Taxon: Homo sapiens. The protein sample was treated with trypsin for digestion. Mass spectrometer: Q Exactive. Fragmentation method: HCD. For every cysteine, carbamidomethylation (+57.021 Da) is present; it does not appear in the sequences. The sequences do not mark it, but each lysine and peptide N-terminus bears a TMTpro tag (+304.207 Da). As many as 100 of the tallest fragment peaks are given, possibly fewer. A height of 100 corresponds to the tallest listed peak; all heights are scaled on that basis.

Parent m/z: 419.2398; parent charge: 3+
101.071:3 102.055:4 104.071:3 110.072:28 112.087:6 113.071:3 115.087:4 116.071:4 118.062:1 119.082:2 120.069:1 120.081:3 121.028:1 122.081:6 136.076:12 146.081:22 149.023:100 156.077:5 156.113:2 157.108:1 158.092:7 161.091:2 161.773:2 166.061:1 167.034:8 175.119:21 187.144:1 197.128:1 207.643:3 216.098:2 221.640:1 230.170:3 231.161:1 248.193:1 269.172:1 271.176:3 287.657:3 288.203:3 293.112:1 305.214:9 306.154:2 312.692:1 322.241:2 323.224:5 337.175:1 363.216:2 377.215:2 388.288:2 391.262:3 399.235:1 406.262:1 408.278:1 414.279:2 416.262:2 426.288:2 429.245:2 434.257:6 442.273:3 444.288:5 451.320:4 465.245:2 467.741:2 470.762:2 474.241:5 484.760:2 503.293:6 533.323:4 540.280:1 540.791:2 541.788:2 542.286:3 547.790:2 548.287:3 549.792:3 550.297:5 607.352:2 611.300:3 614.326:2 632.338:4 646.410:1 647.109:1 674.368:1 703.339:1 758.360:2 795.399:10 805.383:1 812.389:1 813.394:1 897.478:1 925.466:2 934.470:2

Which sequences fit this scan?
1. RYESQLR	99%

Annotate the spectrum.
101.071 → imm Q
102.055 → imm E
112.087 → imm R-NH3
136.076 → imm Y
157.108 → y1-H2O
158.092 → y1-NH3
175.119 → y1
231.161 → b1 2+
271.176 → y2-NH3
288.203 → y2
305.214 → intact tag
312.692 → b2 2+
377.215 → b3 2+
399.235 → y3-NH3
416.262 → y3
484.760 → b5 2+
503.293 → y4
607.352 → b2-NH3
614.326 → y5-H2O
632.338 → y5
795.399 → y6